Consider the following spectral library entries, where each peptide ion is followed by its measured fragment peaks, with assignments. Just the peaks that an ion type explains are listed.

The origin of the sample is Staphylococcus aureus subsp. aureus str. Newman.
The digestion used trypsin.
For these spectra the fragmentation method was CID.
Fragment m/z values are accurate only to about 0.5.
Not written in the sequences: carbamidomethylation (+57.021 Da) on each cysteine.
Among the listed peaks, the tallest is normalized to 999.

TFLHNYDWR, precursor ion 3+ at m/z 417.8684
peak 502.39 999 "y7++", peak 221.07 224 "a2", peak 575.98 168 "y8++", peak 361.20 125 "y2"
peak 249.09 98 "b2", peak 476.27 32 "y3", peak 384.23 30 "y8+++"
Certainty: almost certain, 99%

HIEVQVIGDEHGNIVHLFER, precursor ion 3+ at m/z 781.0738
peak 1046.35 999 "y18++", peak 1102.88 245 "y19++", peak 981.81 191 "y17++", peak 818.67 143 "y14++"
peak 1084.54 142 "y9 or b19++", peak 762.12 135 "y13++", peak 701.41 119 "y5", peak 800.54 119 "y6"
peak 868.22 115 "y15++", peak 771.67 112 "b14++", peak 611.46 100 "y10++", peak 991.61 88 "b9"
peak 715.01 69 "b13++", peak 251.10 60 "b2", peak 675.83 58 "y11++", peak 362.27 56 "b3-H2O"
peak 702.41 55 "y5 isotope", peak 1120.65 55 "b10", peak 992.58 53 "b9 isotope", peak 913.54 50 "y7"
peak 932.03 49 "y16++", peak 889.62 43 "b16++", peak 733.49 40 "y12++", peak 223.19 38 "a2"
peak 479.36 38 "b4", peak 451.25 36 "y3", peak 607.36 36 "b5", peak 1027.61 34 "y8"
Certainty: almost certain, 99%

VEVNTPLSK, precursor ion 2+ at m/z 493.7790
peak 758.44 999 "y7", peak 484.88 587 "prec-H2O++", peak 229.05 388 "b2", peak 659.42 316 "y6"
peak 201.09 167 "a2", peak 444.30 105 "y4", peak 545.30 79 "y5", peak 328.18 72 "b3"
peak 887.56 65 "y8", peak 640.32 50 "b6", peak 379.81 46 "y7++", peak 426.21 37 "y4-H2O"
peak 527.33 29 "y5-H2O", peak 525.28 26 "b5-H2O", peak 442.20 25 "b4", peak 840.54 25 "b8"
peak 543.27 24 "b5", peak 759.29 16 "y7 isotope"
Certainty: almost certain, 99%

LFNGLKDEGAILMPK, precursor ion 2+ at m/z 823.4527
peak 1402.92 999 "b13", peak 1101.69 436 "y10", peak 693.39 433 "y13++", peak 1271.77 416 "y12"
peak 973.64 403 "y9", peak 814.78 344 "prec-H2O++", peak 1403.93 320 "b13 isotope", peak 1158.75 271 "b11"
peak 858.54 260 "y8", peak 1272.83 199 "y12 isotope", peak 1045.68 190 "b10", peak 244.11 179 "y2"
peak 1385.83 166 "y13", peak 770.56 163 "b7-H2O", peak 917.59 156 "b8", peak 1102.79 149 "y10 isotope"
peak 729.64 138 "y7", peak 788.53 133 "b7", peak 375.29 111 "y3 or b3", peak 636.53 102 "y12++ or b12++"
peak 1214.76 96 "y11", peak 1159.84 92 "b11 isotope", peak 771.38 83 "b7-H2O isotope", peak 517.41 79 "a5"
peak 1141.86 77 "b11-NH3", peak 545.36 70 "b5"
Certainty: almost certain, 99%

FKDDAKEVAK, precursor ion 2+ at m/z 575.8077
peak 875.48 999 "y8", peak 566.68 408 "prec-H2O++", peak 502.40 380 "y9++", peak 876.54 343 "y8 isotope"
peak 760.43 220 "y7", peak 1004.63 172 "b9", peak 276.15 166 "b2", peak 645.43 150 "y6"
peak 506.21 150 "b4", peak 857.50 99 "y8-H2O", peak 933.56 96 "b8", peak 493.48 90 "y9-H2O++"
peak 446.22 82 "y4", peak 1005.57 74 "b9 isotope", peak 705.47 69 "b6", peak 391.20 65 "b3"
peak 557.42 60 "y5-NH3", peak 317.28 54 "y3", peak 761.53 52 "y7 isotope", peak 834.50 50 "b7"
peak 507.33 43 "b4 isotope", peak 816.45 40 "b7-H2O", peak 934.55 39 "b8 isotope", peak 428.28 37 "y4-H2O"
peak 646.49 36 "y6 isotope", peak 218.13 32 "y2", peak 373.19 31 "b3-H2O", peak 200.15 31 "y2-H2O"
peak 742.41 31 "y7-H2O", peak 447.30 24 "y4 isotope"
Certainty: almost certain, 99%